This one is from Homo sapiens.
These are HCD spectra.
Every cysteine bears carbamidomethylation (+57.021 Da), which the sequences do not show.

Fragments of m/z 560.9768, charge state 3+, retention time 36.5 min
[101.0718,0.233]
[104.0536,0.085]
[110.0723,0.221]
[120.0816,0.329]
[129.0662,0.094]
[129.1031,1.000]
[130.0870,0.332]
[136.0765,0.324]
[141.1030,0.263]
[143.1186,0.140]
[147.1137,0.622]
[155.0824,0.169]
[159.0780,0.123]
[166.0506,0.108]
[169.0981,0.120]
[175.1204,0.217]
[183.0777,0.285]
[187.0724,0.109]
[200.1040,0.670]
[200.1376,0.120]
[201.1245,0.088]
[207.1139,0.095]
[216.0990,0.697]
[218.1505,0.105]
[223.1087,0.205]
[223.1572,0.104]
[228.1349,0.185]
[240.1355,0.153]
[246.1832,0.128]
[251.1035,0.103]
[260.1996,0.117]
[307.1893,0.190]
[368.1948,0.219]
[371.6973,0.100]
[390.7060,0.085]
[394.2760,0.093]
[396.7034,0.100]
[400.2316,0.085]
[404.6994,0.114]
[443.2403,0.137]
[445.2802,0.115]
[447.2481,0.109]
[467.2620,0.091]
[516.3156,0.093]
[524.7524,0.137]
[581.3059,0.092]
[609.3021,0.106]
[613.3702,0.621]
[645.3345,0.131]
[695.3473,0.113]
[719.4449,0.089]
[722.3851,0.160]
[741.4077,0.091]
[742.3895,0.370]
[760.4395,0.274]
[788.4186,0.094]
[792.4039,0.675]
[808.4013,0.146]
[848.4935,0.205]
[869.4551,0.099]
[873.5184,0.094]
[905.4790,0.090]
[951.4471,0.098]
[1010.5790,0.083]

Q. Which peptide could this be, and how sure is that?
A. AQVDKEHLFPAAQVK - 0.99

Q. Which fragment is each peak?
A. 101.0718 = immonium Q, 110.0723 = immonium H, 120.0816 = immonium F, 129.1031 = y1-H2O, 130.0870 = y1-NH3, 147.1137 = y1, 183.0777 = b2-NH3, 200.1040 = b2, 240.1355 = int(PAA), 246.1832 = y2, 307.1893 = y6^2+, 368.1948 = int(PAAQ), 404.6994 = b7^2+, 445.2802 = y4, 467.2620 = int(PAAQV), 516.3156 = y5, 613.3702 = y6, 645.3345 = b12-H2O^2+, 741.4077 = y13^2+, 760.4395 = y7, 808.4013 = b7, 873.5184 = y8, 1010.5790 = y9

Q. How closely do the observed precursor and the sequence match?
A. +5.4 ppm, based on a calculated m/z of 560.9738.

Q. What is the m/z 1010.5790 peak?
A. It is y9 at m/z 1010.5790: the last 9 residues (HLFPAAQVK), charge 1+.